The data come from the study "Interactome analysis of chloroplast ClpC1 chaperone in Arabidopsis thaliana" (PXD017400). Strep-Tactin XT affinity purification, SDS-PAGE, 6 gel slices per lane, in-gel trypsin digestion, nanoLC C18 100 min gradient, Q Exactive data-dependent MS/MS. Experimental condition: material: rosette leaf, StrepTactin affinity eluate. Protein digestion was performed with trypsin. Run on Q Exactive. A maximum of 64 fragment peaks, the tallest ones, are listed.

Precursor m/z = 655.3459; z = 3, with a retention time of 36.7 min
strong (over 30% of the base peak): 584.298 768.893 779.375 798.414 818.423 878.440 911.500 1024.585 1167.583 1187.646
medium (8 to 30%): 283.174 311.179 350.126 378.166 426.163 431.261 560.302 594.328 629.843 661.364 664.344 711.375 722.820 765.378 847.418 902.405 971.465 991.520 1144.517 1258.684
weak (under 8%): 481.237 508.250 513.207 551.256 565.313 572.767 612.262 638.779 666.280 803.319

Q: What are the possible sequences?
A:
#1 GATVVDYAYLIHTEIGNK	0.99

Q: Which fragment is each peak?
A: y7 at 798.414, y10 at 1187.646, y8 at 911.500, y14^2+ at 818.423, y13^2+ at 768.893, y9 at 1024.585, y12^2+ at 711.375, y6 at 661.364, y11 at 1258.684, y10^2+ at 594.328, int VDY at 378.166, y11^2+ at 629.843, y5 at 560.302, y4 at 431.261

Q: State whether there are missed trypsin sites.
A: Missed sites: 0.

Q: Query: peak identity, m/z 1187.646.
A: Peak m/z 1187.646 -> y10: the last 10 residues (YLIHTEIGNK), charge 1+.

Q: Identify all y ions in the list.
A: y4, y5, y6, y7, y8, y9, y10, y11, y12, y13 and y14.

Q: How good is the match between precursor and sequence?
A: The m/z calculates to 655.3423, so the error is +5.5 ppm.